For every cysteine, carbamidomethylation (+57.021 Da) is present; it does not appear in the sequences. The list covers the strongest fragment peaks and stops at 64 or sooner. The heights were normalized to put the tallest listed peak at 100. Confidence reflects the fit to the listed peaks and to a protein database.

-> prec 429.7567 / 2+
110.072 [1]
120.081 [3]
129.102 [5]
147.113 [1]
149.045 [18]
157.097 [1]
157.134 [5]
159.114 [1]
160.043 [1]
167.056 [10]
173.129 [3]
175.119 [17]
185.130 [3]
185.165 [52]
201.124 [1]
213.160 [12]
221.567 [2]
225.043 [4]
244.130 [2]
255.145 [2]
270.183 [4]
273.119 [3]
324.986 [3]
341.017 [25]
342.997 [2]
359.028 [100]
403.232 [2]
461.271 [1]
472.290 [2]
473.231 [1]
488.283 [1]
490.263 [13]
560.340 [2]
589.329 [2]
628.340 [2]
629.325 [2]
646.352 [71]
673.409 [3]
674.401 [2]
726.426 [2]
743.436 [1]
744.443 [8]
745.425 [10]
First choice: LVGVSIDR, probability 0.99
PTMs: none
Calculated mass: 857.4971 Da
Backbone bonds with an ion: 6 of 7
Order not shown by the fragments: I6-D7
Assignments:
| m/z | ion |
|---|---|
| 646.352 | y6 |
| 185.165 | a2 |
| 175.119 | y1 |
| 490.263 | y4 |
| 213.160 | b2 |
| 745.425 | y7 |
| 129.102 | internal VG-CO |
| 270.183 | b3 |
| 273.119 | y2-NH3 |
| 173.129 | internal SI-CO |
| 589.329 | y5 |
| 629.325 | y6-NH3 |
| 403.232 | y3 |
| 628.340 | y6-H2O |
| 244.130 | internal GVS |
| 157.097 | internal VG |
| 201.124 | internal SI |
| 473.231 | y4-NH3 |

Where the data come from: Proteolysis: trypsin. Instrument = Orbitrap Fusion. Multiply charged fragments may be listed at their singly charged m/z, since the data were charge-deconvoluted.